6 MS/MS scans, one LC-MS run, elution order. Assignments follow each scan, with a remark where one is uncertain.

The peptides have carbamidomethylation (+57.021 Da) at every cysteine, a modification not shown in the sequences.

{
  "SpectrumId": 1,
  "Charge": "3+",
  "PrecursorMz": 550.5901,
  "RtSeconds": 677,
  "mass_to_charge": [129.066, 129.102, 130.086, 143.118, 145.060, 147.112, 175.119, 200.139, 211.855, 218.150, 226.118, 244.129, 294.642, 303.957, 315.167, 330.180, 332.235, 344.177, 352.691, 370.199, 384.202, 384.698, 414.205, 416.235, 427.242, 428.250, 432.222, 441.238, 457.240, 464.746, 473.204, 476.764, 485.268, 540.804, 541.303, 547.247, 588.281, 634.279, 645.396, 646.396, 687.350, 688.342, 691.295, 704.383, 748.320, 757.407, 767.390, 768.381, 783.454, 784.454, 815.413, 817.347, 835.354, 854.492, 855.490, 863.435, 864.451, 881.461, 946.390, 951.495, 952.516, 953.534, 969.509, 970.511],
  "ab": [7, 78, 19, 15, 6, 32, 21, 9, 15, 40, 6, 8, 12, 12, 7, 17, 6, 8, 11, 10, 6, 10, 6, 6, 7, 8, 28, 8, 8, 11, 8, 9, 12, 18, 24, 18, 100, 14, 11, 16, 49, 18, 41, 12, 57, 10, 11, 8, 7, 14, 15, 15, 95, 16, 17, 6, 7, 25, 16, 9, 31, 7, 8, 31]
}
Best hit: MAK(+14.02)AGDVQSGGSDQER [70%]; or MAKAGD(+14.02)VQSGGSDQER [15%]; or something unlisted [15%]
These differ only in where the modification sits.
From protein: Ryanodine receptor 1 (Ryr1, E9PZQ0)
Fragment annotation (top candidate):
int. AG: 129.066
int. SG: 145.060
y1: 175.119
b6 2+: 294.642
int. VQS: 315.167
b7 2+: 344.177
y3-H2O: 414.205
b4: 416.235
y3: 432.222
y9-H2O 2+: 473.204
y4: 547.247
b6: 588.281
y5: 634.279
b7: 687.350
y6: 691.295
y7: 748.320
b8: 815.413
y8-H2O: 817.347
y8: 835.354
y9-NH3: 946.390

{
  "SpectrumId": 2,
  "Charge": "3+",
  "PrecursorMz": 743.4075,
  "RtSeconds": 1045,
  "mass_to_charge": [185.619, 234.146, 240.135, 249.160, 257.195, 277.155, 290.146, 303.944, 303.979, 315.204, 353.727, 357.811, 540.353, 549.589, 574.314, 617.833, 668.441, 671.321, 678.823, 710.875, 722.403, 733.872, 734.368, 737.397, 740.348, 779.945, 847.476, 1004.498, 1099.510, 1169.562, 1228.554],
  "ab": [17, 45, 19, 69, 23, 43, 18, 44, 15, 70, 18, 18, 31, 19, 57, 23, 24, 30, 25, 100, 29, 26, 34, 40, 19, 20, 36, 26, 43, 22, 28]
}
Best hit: LYEQHLGKSNNFQKPKPAK picked at isotope +1 [90%]
Elemental formula: C101H159N29O28
Fragment annotation:
a2: 249.160
b2: 277.155
y3: 315.204
y5: 540.353
y6: 668.441
b5: 671.321
y13 2+: 722.403
prec-NH3 3+: 737.397
y15 2+: 847.476

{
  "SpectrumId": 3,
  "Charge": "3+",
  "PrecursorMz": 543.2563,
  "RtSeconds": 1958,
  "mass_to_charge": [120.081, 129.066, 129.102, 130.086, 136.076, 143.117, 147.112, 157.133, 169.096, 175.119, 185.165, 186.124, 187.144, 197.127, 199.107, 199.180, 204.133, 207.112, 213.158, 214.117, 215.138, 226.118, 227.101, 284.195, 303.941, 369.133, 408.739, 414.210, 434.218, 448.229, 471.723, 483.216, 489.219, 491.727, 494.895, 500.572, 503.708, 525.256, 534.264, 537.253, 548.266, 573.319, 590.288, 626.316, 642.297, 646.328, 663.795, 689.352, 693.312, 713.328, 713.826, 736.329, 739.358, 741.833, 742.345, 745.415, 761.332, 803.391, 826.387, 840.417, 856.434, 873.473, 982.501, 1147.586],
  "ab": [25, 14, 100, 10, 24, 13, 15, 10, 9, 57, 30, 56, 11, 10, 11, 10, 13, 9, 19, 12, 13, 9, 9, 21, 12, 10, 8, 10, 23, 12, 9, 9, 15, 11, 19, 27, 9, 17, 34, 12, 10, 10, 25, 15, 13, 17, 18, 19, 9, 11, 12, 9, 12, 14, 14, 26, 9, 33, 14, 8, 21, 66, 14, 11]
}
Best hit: GAPEGVIDRCNYVR + a sodium ion in place of a proton (+21.982 Da) (site open) [90%]
From protein: Sarcoplasmic/endoplasmic reticulum calcium ATPase 1 (Atp2a1, Q8R429)
Fragment annotation:
b2: 129.066
imm(Y): 136.076
y1: 175.119
b3: 226.118
y6 2+: 434.218
y7-NH3 2+: 483.216
y7 2+: 491.727
y12 3+: 500.572
y4-NH3: 534.264
prec-H2O 3+: 537.253
y8 2+: 548.266
y10 2+: 626.316
b7: 646.328
y11-NH3 2+: 693.312
y12-NH3 2+: 741.833
b8: 761.332

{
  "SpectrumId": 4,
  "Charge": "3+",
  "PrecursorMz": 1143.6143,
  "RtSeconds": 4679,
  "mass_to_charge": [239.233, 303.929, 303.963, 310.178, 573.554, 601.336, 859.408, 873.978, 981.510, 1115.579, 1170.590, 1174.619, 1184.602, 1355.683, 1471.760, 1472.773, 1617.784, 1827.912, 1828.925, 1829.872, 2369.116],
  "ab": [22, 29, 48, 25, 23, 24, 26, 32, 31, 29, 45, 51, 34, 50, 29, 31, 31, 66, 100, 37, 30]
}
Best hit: IVDSGKTTITIGWVKPLFDGGAPITGYTVEYK picked at isotope +2 [60%]; or something unlisted [40%]
Fragment annotation:
y2: 310.178
y7: 859.408
y10: 1170.590
y13: 1355.683
y15: 1617.784
y17: 1827.912
y17 M+1: 1828.925

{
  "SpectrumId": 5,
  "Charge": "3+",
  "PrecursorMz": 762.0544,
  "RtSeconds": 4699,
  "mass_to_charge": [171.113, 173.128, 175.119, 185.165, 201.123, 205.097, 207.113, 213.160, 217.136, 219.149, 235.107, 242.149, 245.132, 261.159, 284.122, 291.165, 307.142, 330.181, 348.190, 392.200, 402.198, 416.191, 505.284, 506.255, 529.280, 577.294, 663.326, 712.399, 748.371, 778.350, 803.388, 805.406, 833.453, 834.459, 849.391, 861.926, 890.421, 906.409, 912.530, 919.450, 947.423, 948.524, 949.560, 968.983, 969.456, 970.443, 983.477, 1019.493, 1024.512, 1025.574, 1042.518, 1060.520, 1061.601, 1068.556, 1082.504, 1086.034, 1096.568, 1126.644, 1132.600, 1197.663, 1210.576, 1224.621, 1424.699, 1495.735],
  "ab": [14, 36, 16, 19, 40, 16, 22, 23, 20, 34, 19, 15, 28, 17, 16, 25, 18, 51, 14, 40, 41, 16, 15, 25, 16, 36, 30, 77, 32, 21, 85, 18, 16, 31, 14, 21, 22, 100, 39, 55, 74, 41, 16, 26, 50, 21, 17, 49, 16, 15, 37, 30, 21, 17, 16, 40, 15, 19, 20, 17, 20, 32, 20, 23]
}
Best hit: no peptide assigned

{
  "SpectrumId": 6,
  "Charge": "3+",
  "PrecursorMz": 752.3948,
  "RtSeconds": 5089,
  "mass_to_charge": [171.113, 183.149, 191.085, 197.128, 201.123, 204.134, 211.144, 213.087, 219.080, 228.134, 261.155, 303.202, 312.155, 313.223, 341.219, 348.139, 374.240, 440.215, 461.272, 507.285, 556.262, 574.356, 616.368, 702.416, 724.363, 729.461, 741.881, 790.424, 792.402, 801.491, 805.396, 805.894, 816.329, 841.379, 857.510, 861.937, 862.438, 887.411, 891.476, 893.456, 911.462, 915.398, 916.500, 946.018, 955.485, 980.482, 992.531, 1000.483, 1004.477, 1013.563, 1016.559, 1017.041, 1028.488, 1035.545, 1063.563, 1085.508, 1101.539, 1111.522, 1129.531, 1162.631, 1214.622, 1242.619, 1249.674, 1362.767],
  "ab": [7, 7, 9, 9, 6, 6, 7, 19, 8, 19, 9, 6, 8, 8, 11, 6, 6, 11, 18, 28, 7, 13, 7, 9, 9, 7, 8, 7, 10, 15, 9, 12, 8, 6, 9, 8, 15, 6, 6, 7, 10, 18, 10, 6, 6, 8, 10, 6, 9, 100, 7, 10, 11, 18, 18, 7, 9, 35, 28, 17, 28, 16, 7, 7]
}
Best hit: unidentified

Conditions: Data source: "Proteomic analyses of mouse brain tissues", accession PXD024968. Sample from Mus musculus. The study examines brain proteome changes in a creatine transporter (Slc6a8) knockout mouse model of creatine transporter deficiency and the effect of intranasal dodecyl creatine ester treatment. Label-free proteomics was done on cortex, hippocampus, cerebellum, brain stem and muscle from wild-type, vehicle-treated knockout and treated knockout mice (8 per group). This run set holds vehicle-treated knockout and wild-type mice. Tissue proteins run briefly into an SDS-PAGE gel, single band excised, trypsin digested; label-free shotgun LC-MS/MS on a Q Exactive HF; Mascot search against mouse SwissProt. Digested with trypsin. Run on Q Exactive HF, fragmented with HCD.